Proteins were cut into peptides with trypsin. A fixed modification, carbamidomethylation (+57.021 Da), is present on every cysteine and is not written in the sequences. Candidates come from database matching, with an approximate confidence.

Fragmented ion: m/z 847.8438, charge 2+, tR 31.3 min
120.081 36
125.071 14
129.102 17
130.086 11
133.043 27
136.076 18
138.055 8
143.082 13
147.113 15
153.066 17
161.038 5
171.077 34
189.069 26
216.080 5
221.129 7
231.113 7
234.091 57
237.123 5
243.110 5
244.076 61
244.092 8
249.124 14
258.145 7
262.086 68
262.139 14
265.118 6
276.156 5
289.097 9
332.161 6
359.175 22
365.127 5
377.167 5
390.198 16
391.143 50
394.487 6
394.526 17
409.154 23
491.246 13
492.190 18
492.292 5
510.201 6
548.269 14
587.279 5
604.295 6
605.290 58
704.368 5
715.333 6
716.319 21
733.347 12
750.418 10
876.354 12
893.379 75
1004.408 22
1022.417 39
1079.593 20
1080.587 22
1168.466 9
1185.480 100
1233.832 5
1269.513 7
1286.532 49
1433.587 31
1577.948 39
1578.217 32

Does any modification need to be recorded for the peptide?
None to report.

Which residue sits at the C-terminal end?
K, that is, lysine.

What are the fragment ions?
147.113 = y1 +K, 276.156 = y2 +E, 390.198 = y3 +N, 491.246 = y4 +T, 548.269 = y5 +G, 605.290 = y6 +G, 733.347 = y7 +Q, 893.379 = y8 +C, 1022.417 = y9 +E, 1185.480 = y10 +Y, 1286.532 = y11 +T, 262.086 = b2 +CT, 409.154 = b3 +F, 510.201 = b4 +T, 129.102 = y1-H2O, 130.086 = y1-NH3, 258.145 = y2-H2O, 587.279 = y6-H2O, 715.333 = y7-H2O, 716.319 = y7-NH3, 876.354 = y8-NH3, 1004.408 = y9-H2O, 1168.466 = y10-NH3, 1269.513 = y11-NH3, 244.076 = b2-H2O, 391.143 = b3-H2O, 492.190 = b4-H2O, 133.043 = a1, 234.091 = a2, 221.129 = internal-TF-CO, 231.113 = internal-TF-H2O, 237.123 = internal-TY-CO, 243.110 = internal-QGG, 244.092 = internal-NE, 249.124 = internal-TF, 265.118 = internal-TY, 289.097 = internal-CQ, 120.081 = imm. F, 136.076 = imm. Y

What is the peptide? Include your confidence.
1) CTFTYECQGGTNEK 99%

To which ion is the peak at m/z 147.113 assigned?
The peak at m/z 147.113 comes from y1, that is, the last residue (K), charge 1+.

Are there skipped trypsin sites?
Missed cleavages: none.

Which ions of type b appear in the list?
b2, b3 and b4.